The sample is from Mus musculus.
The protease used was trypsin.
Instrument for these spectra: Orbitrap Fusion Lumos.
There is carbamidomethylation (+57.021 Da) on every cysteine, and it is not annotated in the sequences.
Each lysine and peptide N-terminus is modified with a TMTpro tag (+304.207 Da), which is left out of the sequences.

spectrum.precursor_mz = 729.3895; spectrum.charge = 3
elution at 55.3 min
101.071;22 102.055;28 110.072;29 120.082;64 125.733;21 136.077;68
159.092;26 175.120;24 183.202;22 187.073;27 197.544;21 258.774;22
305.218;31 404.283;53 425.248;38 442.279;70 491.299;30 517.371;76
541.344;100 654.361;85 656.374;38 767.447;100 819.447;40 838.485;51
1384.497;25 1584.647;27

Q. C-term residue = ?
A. Arginine (R)

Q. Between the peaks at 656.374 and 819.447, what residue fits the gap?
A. Between the peaks lies a gap of 163.073, matching tyrosine (Y), for which the residue mass is 163.063.

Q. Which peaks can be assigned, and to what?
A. 102.055 (immonium E), 136.077 (immonium Y), 159.092 (immonium W), 175.120 (y1), 187.073 (int GE), 305.218 (whole tag), 425.248 (y4-NH3), 442.279 (y4), 491.299 (b1), 541.344 (y5), 654.361 (b2), 656.374 (y6), 767.447 (b3), 819.447 (y7), 838.485 (b4)

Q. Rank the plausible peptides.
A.
1. WYLATGEEIYDVPGIR | very strong